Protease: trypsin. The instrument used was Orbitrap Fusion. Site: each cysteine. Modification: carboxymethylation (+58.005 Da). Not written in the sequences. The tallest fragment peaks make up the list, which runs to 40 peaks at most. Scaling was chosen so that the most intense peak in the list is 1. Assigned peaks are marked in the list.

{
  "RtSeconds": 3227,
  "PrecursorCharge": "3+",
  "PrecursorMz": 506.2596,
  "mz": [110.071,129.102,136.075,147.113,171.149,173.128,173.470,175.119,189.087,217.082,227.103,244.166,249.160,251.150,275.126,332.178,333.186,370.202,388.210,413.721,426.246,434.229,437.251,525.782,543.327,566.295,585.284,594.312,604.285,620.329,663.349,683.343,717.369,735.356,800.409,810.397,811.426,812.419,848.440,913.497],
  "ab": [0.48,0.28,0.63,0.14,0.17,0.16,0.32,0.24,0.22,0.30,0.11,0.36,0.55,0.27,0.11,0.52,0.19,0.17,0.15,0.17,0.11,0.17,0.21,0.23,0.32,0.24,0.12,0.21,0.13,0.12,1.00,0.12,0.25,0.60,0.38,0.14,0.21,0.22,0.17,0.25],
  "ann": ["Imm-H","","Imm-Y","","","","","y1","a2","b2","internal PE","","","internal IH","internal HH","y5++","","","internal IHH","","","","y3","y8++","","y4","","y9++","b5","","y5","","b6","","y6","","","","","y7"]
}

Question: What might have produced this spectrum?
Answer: SEIHHLHPEYVR
How sure: 99%

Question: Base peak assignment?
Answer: m/z 663.349 corresponds to y5, i.e. the last 5 residues (PEYVR), charge 1+.